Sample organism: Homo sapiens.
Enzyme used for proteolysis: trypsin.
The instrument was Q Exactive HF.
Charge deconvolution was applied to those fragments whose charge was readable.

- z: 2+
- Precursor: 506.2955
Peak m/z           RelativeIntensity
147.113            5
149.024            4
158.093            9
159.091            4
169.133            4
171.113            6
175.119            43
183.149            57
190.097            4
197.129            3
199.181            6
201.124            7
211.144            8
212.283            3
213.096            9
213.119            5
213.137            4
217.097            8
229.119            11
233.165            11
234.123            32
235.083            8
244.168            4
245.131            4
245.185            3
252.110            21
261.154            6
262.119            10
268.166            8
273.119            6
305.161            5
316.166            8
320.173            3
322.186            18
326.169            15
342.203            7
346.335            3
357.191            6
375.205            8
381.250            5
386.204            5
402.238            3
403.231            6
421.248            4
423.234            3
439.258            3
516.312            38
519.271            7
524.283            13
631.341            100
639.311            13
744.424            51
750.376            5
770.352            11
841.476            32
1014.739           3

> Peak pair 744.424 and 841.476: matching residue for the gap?
The distance between the peaks is 97.052, which fits the residue mass of proline (P), 97.053.

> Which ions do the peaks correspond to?
y1-NH3 158.093 | b2 171.113 | y1 175.119 | int. IP-CO 183.149 | int. LD-CO 201.124 | int. IP 211.144 | int. LD 229.119 | b3 268.166 | y2-NH3 273.119 | int. PLD 326.169 | int. LDL 342.203 | b4 381.250 | y3-NH3 386.204 | y3 403.231 | int. IPLD 439.258 | y4 516.312 | y5 631.341 | y6 744.424 | y7 841.476

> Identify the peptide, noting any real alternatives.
{"GIPLDLLDR": "90%", "GIPIDLLDR": "5%"}
Leucine and isoleucine cannot be told apart here.

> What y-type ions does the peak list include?
y1, y3, y4, y5, y6 and y7.

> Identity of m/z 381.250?
m/z 381.250: b4, the first 4 residues (GIPL), charge 1+.

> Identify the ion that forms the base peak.
m/z 631.341 is due to y5, that is, the last 5 residues (DLLDR), charge 1+.

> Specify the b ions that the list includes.
b2, b3 and b4.